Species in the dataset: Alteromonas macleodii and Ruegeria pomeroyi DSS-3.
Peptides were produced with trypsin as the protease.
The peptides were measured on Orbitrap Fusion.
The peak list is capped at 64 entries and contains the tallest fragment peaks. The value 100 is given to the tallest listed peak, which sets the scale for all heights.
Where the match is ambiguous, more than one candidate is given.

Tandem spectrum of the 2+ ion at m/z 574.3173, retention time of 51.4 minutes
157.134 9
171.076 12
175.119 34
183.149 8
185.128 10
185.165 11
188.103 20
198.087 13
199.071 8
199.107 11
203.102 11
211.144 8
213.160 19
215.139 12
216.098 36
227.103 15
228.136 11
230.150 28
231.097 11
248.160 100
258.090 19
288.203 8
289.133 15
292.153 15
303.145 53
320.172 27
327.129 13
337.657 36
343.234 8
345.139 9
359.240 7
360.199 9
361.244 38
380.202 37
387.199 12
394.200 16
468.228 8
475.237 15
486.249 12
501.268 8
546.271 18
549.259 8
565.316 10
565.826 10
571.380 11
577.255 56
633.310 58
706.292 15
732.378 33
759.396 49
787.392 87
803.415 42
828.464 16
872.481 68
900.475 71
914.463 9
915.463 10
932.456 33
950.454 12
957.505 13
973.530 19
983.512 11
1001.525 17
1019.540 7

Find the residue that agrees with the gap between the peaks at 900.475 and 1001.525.
The gap is 101.050, which matches threonine (T), residue mass 101.048.

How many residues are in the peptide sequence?
It contains 9 residues.

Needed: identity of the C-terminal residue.
Lysine (K).

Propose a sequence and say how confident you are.
YRPC(cam)PLLTK
Reliability: 99%

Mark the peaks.
248.160: y2
361.244: y3
571.380: y5
828.464: y7
320.172: b2
577.255: b4
289.133: b4++
337.657: b5++
787.392: b6
394.200: b6++
900.475: b7
1001.525: b8
501.268: b8++
230.150: y2-H2O
343.234: y3-H2O
303.145: b2-NH3
983.512: b8-H2O
549.259: a4
759.396: a6
872.481: a7
973.530: a8
565.316: precursor-H2O++
183.149: PL-CO internal
211.144: PL internal
215.139: LT internal
258.090: PC(cam) internal
468.228: PC(cam)PL internal
Likely co-fragmented peptide: NTEAVSAWNR [z=2] - y1 175.119, b2 216.098, b3 345.139, y5 633.310, y6 732.378, y7 803.415, y8 932.456